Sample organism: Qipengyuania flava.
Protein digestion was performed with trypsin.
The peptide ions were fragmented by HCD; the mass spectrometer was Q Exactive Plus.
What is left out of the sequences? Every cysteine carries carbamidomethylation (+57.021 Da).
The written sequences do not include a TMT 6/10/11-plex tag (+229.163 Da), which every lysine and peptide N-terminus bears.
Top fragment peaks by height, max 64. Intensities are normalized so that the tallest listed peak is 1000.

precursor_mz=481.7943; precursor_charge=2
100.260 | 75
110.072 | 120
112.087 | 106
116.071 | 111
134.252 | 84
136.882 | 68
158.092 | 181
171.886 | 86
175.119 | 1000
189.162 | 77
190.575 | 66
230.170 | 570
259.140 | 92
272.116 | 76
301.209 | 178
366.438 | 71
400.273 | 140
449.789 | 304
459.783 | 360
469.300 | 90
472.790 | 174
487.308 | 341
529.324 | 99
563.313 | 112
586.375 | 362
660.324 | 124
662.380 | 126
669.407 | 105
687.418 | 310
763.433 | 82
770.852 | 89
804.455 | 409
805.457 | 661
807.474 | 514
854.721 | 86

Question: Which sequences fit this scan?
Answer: AVSVTTR
ID confidence: confident, 99%
Not ruled out: none in contention

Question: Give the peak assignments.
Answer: 175.119 = y1, 563.313 = y5, 662.380 = y6, 301.209 = b1, 400.273 = b2, 487.308 = b3, 586.375 = b4, 687.418 = b5, 158.092 = y1-NH3, 259.140 = y2-NH3, 469.300 = b3-H2O, 669.407 = b5-H2O, 472.790 = p-H2O++, 112.087 = imm(R-NH3), 230.170 = tag ion

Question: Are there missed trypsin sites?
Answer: None present.

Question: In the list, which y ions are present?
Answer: y1, y5 and y6.

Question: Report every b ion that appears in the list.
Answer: b1, b2, b3, b4 and b5.